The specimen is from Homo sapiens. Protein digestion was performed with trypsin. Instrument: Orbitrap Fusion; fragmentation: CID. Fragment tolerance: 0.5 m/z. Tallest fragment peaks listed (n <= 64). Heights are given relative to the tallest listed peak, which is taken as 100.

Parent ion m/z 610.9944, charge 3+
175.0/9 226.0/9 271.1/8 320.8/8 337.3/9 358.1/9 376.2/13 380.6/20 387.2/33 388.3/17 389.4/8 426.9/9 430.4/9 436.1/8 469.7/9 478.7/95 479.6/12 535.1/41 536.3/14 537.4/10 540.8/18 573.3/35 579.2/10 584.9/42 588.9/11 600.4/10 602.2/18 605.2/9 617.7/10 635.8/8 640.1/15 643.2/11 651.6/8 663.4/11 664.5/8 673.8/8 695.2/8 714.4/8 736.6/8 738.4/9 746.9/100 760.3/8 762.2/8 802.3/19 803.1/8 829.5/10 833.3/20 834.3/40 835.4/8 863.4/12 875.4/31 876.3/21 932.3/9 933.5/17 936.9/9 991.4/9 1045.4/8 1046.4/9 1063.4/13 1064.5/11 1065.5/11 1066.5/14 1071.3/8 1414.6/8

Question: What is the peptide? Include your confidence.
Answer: LPQPVQPDPVSHC[+57.0215]K[+229.1629]
How sure: 99%

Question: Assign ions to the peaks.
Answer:
y3^2	337.3
y1-H2O or y7^3	358.1
y1	376.2
b7^2 or y4^2	380.6
y5^2	430.4
b4	436.1
y6^2	478.7
b5 or y12-H2O^3	535.1
y13^3	573.3
y8^2	584.9
parent-H2O^3	605.2
b6	663.4
y11^2	746.9
y4 or b7	760.3
b8	875.4
b8 M+1	876.3

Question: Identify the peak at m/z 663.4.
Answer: The ion observed at m/z 663.4 is b6. It represents the first 6 residues (LPQPVQ), charge 1+.